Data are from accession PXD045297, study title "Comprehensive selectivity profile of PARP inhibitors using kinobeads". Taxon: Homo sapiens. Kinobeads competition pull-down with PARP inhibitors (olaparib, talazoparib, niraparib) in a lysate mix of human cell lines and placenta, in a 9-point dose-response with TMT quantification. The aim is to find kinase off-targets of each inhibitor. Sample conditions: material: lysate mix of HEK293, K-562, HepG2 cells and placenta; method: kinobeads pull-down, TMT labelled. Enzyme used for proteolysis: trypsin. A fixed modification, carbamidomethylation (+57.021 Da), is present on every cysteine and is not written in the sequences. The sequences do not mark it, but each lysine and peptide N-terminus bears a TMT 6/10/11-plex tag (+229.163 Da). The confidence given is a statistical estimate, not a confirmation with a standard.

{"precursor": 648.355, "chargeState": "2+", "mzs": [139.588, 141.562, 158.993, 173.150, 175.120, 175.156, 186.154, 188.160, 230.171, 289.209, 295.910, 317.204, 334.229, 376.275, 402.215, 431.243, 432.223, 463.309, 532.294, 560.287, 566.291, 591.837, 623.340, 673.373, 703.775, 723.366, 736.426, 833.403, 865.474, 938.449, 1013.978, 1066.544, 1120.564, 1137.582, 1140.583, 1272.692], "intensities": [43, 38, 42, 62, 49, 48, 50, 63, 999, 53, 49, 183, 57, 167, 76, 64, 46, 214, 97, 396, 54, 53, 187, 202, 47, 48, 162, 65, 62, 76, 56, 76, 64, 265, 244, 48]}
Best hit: SNELCSK
Confidence in the match: 0.99
Next best: none
Modified residues: only the fixed ones
Formula: C48[13C]8H96N12[15N]2O18S
Share of listed intensity explained: 63%
Backbone bonds with an ion: 6 of 6
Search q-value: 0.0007
Source protein: Ferrochelatase, mitochondrial (FECH, P22830)
Protein's organism: Homo sapiens
Measured neutral mass: 1294.695 Da
Cleavage: one end was not made by the enzyme
What each peak is: 376.28 y1+, 463.31 y2+, 623.34 y3+, 736.43 y4+, 865.47 y5+, 317.20 b1+, 431.24 b2+, 560.29 b3+, 673.37 b4+, 833.40 b5+, 289.21 a1+, 532.29 a3+, 230.17 intact tag